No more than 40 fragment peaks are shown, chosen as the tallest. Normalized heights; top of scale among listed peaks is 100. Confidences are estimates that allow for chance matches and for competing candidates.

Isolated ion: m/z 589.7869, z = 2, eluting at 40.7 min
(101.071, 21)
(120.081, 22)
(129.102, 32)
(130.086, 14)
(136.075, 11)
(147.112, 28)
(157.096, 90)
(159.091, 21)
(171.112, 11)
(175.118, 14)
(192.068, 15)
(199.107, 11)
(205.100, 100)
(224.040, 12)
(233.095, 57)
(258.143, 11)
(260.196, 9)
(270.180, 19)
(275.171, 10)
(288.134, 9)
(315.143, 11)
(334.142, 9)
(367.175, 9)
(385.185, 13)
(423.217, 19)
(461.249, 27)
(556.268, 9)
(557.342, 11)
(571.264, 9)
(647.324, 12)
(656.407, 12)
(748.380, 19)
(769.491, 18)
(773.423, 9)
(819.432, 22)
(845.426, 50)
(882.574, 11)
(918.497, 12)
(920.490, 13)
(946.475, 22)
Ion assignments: 101.071 is Q immonium, 129.102 is y1-H2O, 130.086 is y1-NH3, 147.112 is y1, 159.091 is W immonium, 171.112 is internal TP-CO, 199.107 is internal TP, 205.100 is a2, 233.095 is b2, 258.143 is y2-NH3, 275.171 is y2, 288.134 is internal TW, 315.143 is internal WQ, 334.142 is b3, 367.175 is internal PTW-H2O, 385.185 is internal PTW, 423.217 is y6^2+, 461.249 is y3, 571.264 is internal PTWW, 647.324 is y4, 748.380 is y5, 845.426 is y6, 946.475 is y7
Best candidate: TMTPTWWQK - confident
PTMs: none
Precursor error: +0.2 ppm
Bonds covered: 7 of 8
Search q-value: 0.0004
Order taken from the database: T1-M2

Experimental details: enzyme=trypsin. Instrument used: Q Exactive HF.